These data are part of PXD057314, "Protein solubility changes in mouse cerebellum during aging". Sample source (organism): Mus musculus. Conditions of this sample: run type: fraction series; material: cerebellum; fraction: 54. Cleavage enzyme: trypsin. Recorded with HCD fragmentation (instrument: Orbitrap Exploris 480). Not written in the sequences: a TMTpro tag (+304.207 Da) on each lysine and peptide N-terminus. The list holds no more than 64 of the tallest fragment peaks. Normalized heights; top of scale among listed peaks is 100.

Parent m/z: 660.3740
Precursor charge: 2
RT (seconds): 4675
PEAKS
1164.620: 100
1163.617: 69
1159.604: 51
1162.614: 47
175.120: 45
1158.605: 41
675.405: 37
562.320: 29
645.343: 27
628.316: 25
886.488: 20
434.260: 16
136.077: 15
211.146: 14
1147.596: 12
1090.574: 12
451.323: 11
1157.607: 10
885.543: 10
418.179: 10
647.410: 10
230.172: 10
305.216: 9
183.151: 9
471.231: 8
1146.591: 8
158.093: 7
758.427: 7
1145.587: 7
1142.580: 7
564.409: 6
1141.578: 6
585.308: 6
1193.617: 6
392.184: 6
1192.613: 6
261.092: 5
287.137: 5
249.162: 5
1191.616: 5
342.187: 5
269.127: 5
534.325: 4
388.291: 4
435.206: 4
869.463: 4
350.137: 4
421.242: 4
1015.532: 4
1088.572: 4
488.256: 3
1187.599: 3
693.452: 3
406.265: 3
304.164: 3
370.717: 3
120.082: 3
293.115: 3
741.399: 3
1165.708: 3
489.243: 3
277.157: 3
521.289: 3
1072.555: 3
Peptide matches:
  EQIPLMER (confident)
Calculated monoisotopic mass: 1318.7240 Da; Error: +7.2 ppm; Intensity explained: 36%; Cleavages seen: 6 of 7; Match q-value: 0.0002; From protein: Methylmalonic aciduria type A homolog, mitochondrial (Mmaa, Q8C7H1); Protein positions: 384-391; Protein's organism: Mus musculus; Order not shown by the fragments: P4-L5
Explained peaks:
m/z 175.120: y1
m/z 304.164: y2
m/z 435.206: y3
m/z 645.343: y5
m/z 758.427: y6
m/z 886.488: y7
m/z 434.260: b1
m/z 562.320: b2
m/z 675.405: b3
m/z 885.543: b5
m/z 158.093: y1-NH3
m/z 287.137: y2-NH3
m/z 418.179: y3-NH3
m/z 628.316: y5-NH3
m/z 741.399: y6-NH3
m/z 869.463: y7-NH3
m/z 406.265: a1
m/z 534.325: a2
m/z 647.410: a3
m/z 342.187: int. PLM
m/z 471.231: int. PLME
m/z 305.216: tag ion